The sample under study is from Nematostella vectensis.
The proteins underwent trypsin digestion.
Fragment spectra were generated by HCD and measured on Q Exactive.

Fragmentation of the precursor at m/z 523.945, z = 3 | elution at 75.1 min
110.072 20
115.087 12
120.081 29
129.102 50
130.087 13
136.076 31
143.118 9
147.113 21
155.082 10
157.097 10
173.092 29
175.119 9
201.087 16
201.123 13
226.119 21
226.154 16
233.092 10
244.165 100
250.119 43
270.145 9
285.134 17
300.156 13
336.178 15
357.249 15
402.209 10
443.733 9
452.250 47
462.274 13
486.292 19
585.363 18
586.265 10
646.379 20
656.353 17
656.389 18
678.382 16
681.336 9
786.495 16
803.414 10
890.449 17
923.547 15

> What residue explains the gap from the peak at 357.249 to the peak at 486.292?
Difference 129.043, in line with glutamate (E) (residue mass 129.043).

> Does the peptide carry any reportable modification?
No, none to report.

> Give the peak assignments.
147.113 (y1), 244.165 (y2), 357.249 (y3), 486.292 (y4), 585.363 (y5), 201.087 (b2), 586.265 (b5), 129.102 (y1-18), 130.087 (y1-17), 226.154 (y2-18), 681.336 (b6-18), 173.092 (a2), 300.156 (internal-AVE), 110.072 (Imm-H), 120.081 (Imm-F)

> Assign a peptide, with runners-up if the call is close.
AEFHTLSQAVEIPK (99%)

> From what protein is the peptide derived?
Non-canonical purine NTP phosphatase/PRRC1 domain-containing protein (NEMVEDRAFT_v1g112761, A7SBY1), residues 139 to 152.